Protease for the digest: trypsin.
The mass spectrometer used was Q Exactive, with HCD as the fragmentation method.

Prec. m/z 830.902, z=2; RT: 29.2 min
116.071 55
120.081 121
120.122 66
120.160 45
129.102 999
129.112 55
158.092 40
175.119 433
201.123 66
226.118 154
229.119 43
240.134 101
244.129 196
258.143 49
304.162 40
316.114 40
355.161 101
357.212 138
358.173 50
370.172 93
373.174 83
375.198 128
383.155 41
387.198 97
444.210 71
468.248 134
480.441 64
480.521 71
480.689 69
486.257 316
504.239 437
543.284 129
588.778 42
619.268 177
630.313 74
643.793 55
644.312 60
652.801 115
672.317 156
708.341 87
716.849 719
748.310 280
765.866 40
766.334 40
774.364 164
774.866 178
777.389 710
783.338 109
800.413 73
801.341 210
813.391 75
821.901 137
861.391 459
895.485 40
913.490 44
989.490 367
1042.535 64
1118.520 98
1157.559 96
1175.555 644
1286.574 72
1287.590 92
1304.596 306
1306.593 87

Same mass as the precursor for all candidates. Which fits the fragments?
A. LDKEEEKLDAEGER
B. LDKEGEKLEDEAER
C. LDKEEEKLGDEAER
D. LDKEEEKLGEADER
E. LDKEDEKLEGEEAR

B: LDKEGEKLEDEAER. Matched b and y ion counts: 10 for A, 23 for B, 15 for C, 12 for D and 13 for E.

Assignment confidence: very high
Labelled peaks: 129.11 immonium R, 158.09 y1-NH3, 175.12 y1, 201.12 a2, 229.12 b2, 240.13 int(KE-H2O), 244.13 int(DK), 258.14 int(KE), 304.16 y2, 316.11 int(EGE), 355.16 int(DKE-H2O), 357.21 b3, 358.17 y3-NH3, 373.17 int(DKE), 375.20 y3, 444.21 int(KEGE), 468.25 b4-H2O, 486.26 b4, 504.24 y4, 543.28 b5, 619.27 y5, 643.79 y11-H2O²⁺, 652.80 y11²⁺, 672.32 b6, 708.34 y12-NH3²⁺, 716.85 y12²⁺, 748.31 y6, 774.36 y13²⁺, 774.87 y13²⁺ M+1, 800.41 b7, 821.90 parent-H2O²⁺, 861.39 y7, 895.49 b8-H2O, 913.49 b8, 989.49 y8, 1042.54 b9, 1118.52 y9, 1157.56 b10, 1175.56 y10, 1286.57 y11-H2O, 1304.60 y11